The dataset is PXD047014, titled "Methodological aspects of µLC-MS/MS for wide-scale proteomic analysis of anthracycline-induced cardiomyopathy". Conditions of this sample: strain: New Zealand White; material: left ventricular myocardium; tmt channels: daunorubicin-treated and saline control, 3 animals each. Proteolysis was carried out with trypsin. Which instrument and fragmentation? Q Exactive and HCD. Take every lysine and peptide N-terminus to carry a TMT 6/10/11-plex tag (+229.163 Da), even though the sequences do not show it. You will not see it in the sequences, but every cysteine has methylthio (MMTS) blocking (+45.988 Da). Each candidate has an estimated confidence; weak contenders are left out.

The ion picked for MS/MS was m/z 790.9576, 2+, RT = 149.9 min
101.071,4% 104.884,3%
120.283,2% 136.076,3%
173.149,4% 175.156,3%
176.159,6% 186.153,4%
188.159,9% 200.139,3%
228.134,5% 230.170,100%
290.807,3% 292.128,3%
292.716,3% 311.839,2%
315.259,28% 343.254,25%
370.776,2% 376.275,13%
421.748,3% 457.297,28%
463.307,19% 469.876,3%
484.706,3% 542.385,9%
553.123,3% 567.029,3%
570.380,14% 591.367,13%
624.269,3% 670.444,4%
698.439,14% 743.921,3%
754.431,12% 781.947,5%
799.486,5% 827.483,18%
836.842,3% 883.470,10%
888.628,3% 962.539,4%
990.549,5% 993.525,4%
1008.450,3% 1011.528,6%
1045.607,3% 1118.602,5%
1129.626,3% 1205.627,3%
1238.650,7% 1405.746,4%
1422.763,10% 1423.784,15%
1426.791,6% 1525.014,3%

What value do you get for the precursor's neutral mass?
Evaluating 2 × (m/z − 1.00728) gives 1579.901 Da.

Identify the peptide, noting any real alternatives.
LNLQEYQSK
Confidence: 99%
Runners-up: none found

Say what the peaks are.
376.275 → y1
463.307 → y2
591.367 → y3
754.431 → y4
883.470 → y5
1011.528 → y6
1238.650 → y8
343.254 → b1
457.297 → b2
570.380 → b3
698.439 → b4
827.483 → b5
990.549 → b6
1118.602 → b7
1205.627 → b8
993.525 → y6-H2O
315.259 → a1
542.385 → a3
670.444 → a4
799.486 → a5
781.947 → prec-H2O++
200.139 → internal-NL-CO
228.134 → internal-NL
292.128 → internal-YQ
101.071 → Q immonium
136.076 → Y immonium
230.170 → intact tag

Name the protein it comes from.
Succinate--CoA ligase [GDP-forming] subunit beta, mitochondrial (SUCLG2, A0A5F9D3E7), residues 38 to 46.

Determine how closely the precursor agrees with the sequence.
The calculated m/z is 790.9561, so the error is +2.0 ppm.

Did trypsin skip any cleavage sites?
Zero.

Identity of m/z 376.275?
The peak at m/z 376.275 comes from y1, that is, the last residue (K), charge 1+.